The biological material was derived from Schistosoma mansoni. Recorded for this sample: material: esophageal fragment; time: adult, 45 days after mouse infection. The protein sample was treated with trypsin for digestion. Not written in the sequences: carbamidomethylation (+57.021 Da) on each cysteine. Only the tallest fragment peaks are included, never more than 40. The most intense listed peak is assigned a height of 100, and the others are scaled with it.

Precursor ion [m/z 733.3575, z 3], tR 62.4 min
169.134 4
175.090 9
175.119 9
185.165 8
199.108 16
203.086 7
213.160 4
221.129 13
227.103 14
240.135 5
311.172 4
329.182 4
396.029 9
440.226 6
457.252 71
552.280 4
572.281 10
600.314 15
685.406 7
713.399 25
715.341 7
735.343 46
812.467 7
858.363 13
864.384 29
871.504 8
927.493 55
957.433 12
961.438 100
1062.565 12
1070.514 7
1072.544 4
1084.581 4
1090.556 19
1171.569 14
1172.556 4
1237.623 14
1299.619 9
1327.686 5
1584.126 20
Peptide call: VLYSHLVDYFPEYDGPQR
Estimated confidence: confident, 99%
Mods: none
Precursor mass error: +1.2 ppm
Share of listed intensity explained: 74%
Bonds covered: 12 of 17
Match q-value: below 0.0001
Neutral mass: 2197.051 Da
Assignments:
169.134 4 none
175.090 9 none
175.119 9 y1
185.165 8 a2
199.108 16 int. PE-CO
203.086 7 none
213.160 4 b2
221.129 13 none
227.103 14 int. PE
240.135 5 none
311.172 4 none
329.182 4 none
396.029 9 none
440.226 6 y4-NH3
457.252 71 y4
552.280 4 none
572.281 10 y5
600.314 15 b5
685.406 7 a6
713.399 25 b6
715.341 7 none
735.343 46 y6
812.467 7 b7
858.363 13 none
864.384 29 y7
871.504 8 none
927.493 55 b8
957.433 12 none
961.438 100 y8
1062.565 12 a9
1070.514 7 none
1072.544 4 b9-H2O
1084.581 4 none
1090.556 19 b9
1171.569 14 none
1172.556 4 none
1237.623 14 b10
1299.619 9 none
1327.686 5 none
1584.126 20 none